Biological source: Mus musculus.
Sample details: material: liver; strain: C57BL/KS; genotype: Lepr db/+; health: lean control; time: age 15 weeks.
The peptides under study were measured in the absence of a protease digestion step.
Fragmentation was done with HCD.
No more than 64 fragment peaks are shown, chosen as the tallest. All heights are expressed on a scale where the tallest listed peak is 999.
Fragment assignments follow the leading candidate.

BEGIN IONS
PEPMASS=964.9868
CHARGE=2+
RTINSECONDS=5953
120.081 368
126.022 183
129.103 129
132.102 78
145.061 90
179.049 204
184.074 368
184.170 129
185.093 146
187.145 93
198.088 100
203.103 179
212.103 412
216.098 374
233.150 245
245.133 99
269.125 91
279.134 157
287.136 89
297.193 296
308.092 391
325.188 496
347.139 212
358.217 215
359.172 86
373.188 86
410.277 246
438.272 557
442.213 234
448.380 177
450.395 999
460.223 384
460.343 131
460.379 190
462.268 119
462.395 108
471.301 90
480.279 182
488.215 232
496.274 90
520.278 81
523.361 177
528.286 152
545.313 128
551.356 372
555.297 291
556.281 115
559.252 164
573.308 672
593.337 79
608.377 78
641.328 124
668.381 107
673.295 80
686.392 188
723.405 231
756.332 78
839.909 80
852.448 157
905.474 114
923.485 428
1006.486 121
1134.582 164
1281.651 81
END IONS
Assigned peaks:
y_1: 132.102
y_2: 233.150
y_9: 1006.486
b_3: 212.103
b_4: 325.188
b_5: 438.272
b_6: 551.356
b_7: 608.377
b_8: 723.405
b_9: 852.448
b_10: 923.485
b_12: 1134.582
b_13: 1281.651
b_10-18: 905.474
a_4: 297.193
a_5: 410.277
a_6: 523.361
ANT-18 internal: 269.125
ANT internal: 287.136
PNF internal: 359.172
PNFE internal: 488.215
PNFEA internal: 559.252
PNFEAN internal: 673.295
immonium F: 120.081
Candidate: PGGLLLGDEAPNFEANTTI - confident
Modifications: none | Chemical formula: C85H133N21O30 | Monoisotopic mass: 1927.9527 Da | Precursor error: +3.3 ppm | Protein: Peroxiredoxin-6 (Prdx6, O08709) | Protein positions: 2-20 | Organism: Mus musculus | Neutral mass: 1927.959 Da | Order not fixed by the main ion series: P1-G3, P11-N12, E14-T17